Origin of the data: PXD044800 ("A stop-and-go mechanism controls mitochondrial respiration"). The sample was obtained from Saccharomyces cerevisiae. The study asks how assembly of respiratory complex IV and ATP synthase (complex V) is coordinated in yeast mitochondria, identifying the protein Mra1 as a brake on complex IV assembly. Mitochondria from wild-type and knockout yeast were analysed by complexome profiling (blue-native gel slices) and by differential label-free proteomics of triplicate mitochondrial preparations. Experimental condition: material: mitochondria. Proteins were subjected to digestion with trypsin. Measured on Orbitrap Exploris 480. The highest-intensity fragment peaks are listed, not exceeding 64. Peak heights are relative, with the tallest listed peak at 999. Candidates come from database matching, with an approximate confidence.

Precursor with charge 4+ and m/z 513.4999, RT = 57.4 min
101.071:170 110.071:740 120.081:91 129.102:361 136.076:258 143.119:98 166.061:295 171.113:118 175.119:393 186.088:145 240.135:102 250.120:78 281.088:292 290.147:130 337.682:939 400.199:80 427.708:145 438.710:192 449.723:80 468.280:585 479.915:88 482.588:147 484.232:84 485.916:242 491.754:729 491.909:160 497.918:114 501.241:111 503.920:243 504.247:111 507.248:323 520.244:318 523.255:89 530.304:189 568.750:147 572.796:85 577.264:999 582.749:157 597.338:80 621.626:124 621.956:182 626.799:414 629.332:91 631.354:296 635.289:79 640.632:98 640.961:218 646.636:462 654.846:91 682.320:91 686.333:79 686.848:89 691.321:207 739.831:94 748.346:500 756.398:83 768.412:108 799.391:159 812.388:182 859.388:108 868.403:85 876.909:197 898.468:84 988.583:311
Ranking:
  LGQEKNEVNYSDVREDR: 0.99
Chemical formula: C84H135N27O33
Monoisotopic mass: 2049.9716 Da
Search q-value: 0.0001
Protein match: Peroxisomal catalase A (CTA1, P15202)
Stretches of unproven order: S11-D12, V13-E15
Labelled peaks:
101.071 170 Q immonium
110.071 740 n/a
120.081 91 n/a
129.102 361 n/a
136.076 258 Y immonium
143.119 98 a2
166.061 295 n/a
171.113 118 b2
175.119 393 y1
186.088 145 int. GQ
240.135 102 n/a
250.120 78 n/a
281.088 292 n/a
290.147 130 y2
337.682 939 y5²⁺
400.199 80 b7²⁺
427.708 145 n/a
438.710 192 y7²⁺
449.723 80 n/a
468.280 585 n/a
479.915 88 n/a
482.588 147 n/a
484.232 84 n/a
485.916 242 n/a
491.754 729 n/a
491.909 160 n/a
497.918 114 n/a
501.241 111 n/a
503.920 243 n/a
504.247 111 n/a
507.248 323 n/a
520.244 318 y8²⁺
523.255 89 n/a
530.304 189 n/a
568.750 147 y9-NH3²⁺
572.796 85 n/a
577.264 999 y9²⁺
582.749 157 n/a
597.338 80 n/a
621.626 124 n/a
621.956 182 n/a
626.799 414 y10²⁺
629.332 91 n/a
631.354 296 n/a
635.289 79 n/a
640.632 98 n/a
640.961 218 n/a
646.636 462 y16³⁺
654.846 91 n/a
682.320 91 y11-H2O²⁺
686.333 79 n/a
686.848 89 n/a
691.321 207 y11²⁺
739.831 94 y12-NH3²⁺
748.346 500 y12²⁺
756.398 83 n/a
768.412 108 n/a
799.391 159 b7
812.388 182 y13²⁺
859.388 108 y7-NH3
868.403 85 y14-NH3²⁺
876.909 197 y14²⁺
898.468 84 b8
988.583 311 n/a